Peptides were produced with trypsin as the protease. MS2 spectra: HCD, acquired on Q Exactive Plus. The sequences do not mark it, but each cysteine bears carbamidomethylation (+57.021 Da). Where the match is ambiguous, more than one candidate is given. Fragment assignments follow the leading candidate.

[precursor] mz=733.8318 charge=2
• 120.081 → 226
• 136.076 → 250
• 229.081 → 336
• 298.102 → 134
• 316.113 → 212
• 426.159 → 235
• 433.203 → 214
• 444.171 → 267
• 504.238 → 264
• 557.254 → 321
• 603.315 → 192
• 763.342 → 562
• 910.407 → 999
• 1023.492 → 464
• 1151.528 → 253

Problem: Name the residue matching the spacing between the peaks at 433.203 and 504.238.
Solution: Difference 71.035, in line with alanine (A) (residue mass 71.037).

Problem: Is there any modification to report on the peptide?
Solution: Yes, this peptide carries acetylation on the N-terminus.

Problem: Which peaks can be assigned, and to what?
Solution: 433.203 [y(3)], 504.238 [y(4)], 603.315 [y(5)], 763.342 [y(6)], 910.407 [y(7)], 1023.492 [y(8)], 229.081 [b(2)], 316.113 [b(3)], 444.171 [b(4)], 557.254 [b(5)], 298.102 [b(3)-H2O], 426.159 [b(4)-H2O], 120.081 [imm(F)]

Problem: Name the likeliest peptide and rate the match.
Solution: [Acetyl]-ADSQLFCVAEER
Match confidence: very strong
Also possible: none found

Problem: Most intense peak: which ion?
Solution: m/z 910.407 is identified as y(7), representing the last 7 residues (FCVAEER), charge 1+.

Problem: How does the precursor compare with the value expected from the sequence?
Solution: The error is -1.2 ppm, given a calculated m/z of 733.8326.